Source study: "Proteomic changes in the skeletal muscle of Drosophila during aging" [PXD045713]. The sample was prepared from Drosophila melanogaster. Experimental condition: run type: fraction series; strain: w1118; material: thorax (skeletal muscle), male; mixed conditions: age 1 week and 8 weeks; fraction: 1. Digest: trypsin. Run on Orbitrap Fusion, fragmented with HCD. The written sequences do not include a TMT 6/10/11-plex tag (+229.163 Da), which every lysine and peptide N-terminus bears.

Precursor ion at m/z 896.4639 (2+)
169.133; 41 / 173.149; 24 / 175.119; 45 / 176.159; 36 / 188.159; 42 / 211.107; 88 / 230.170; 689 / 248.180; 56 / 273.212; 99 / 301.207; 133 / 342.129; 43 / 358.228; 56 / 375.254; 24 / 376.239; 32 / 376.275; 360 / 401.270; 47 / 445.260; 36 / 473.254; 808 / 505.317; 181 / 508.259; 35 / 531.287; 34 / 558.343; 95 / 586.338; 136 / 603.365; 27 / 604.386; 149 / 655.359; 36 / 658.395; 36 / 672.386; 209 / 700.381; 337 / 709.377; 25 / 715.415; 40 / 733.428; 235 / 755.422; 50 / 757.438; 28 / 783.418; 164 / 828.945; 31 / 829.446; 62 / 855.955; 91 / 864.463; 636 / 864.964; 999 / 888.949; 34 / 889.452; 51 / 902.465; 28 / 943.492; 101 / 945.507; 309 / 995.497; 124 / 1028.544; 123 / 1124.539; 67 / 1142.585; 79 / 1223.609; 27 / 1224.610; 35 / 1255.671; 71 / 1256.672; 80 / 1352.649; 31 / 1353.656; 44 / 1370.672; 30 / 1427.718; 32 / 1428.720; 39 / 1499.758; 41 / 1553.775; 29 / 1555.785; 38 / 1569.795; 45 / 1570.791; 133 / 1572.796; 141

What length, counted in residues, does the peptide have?
Residue count: 12.

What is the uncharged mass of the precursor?
Take the m/z, subtract 1.00728, multiply what remains by 2, and you get 1790.913 Da.

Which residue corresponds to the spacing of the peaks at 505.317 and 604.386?
The residue matching the gap of 99.069 is valine (V), residue mass 99.068.

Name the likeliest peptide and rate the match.
AGDINM[Oxidation]PDEVEK
Certainty: secure
Close rivals: none found

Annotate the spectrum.
230.170 tag ion; 273.212 a(1); 301.207 b(1); 342.129 internal PDE; 358.228 b(2); 376.275 y(1); 445.260 a(3); 473.254 b(3); 505.317 y(2); 558.343 a(4); 586.338 b(4); 604.386 y(3); 672.386 a(5); 700.381 b(5); 715.415 y(4)-H2O; 733.428 y(4); 783.418 b(6)-CH4SO; 864.463 parent-CH4SO++; 864.964 parent-CH4SO++ isotope; 945.507 y(6); 995.497 b(8)-CH4SO; 1028.544 y(7)-CH4SO; 1124.539 b(9)-CH4SO; 1142.585 y(8)-CH4SO; 1223.609 b(10)-CH4SO; 1224.610 b(10)-CH4SO isotope; 1255.671 y(9)-CH4SO; 1256.672 y(9)-CH4SO isotope; 1352.649 b(11)-CH4SO; 1353.656 b(11)-CH4SO isotope; 1427.718 y(11)-CH4SO; 1428.720 y(11)-CH4SO isotope

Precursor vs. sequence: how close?
The theoretical value, m/z 896.4636, yields a relative error of +0.4 ppm.

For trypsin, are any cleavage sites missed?
Missed sites: 0.